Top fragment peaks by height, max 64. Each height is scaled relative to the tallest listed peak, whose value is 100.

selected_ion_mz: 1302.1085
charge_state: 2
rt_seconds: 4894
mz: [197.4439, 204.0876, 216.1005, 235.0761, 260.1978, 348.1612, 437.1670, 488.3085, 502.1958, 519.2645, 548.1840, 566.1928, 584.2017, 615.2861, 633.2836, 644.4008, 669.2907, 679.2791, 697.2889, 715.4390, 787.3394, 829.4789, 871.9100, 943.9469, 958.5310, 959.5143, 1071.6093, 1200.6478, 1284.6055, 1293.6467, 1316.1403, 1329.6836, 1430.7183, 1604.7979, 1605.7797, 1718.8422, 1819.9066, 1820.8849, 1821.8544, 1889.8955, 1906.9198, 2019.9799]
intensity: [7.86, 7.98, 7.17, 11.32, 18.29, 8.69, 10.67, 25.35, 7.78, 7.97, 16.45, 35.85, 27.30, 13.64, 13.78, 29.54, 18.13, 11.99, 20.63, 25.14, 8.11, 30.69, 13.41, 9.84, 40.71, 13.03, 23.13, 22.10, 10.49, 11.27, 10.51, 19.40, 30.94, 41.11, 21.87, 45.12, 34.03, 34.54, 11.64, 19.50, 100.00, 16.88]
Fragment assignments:
| m/z | ion |
|---|---|
| 1906.9198 | y17 |
| 1718.8422 | y15 |
| 1604.7979 | y14 |
| 958.5310 | y9 |
| 566.1928 | b5-H2O |
| 1819.9066 | y16 |
| 1430.7183 | y13 |
| 829.4789 | y8 |
| 644.4008 | y6 |
| 584.2017 | b5 |
| 488.3085 | y4 |
| 715.4390 | y7 |
| 1071.6093 | y10 |
| 1200.6478 | y11 |
| 697.2889 | b6 |
| 1889.8955 | y17-NH3 |
| 1329.6836 | y12 |
| 260.1978 | y2 |
| 669.2907 | a6 |
| 2019.9799 | y18 |
| 679.2791 | b6-H2O |
| 235.0761 | int(SM[+15.9949]) |
| 437.1670 | b4 |
| 348.1612 | int(SM[+15.9949]I) |
| 216.1005 | int(TN) |
Match: SFDSM[+15.9949]ISTNC[+71.0371]TEELENAGVEVLK
Estimated confidence: 85%
Monoisotopic mass: 2602.1778 Da; Bond coverage: 16 of 22; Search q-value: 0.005; From protein: Glutathione reductase, mitochondrial (GSR, P00390); Position in protein: 269-291; Protein's organism: Homo sapiens; Measured neutral mass: 2602.202 Da

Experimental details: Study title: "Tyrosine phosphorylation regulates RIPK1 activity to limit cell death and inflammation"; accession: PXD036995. This sample is of Homo sapiens origin. The peptides come from proteins digested with trypsin. MS instrument: Orbitrap Fusion | fragmentation: HCD.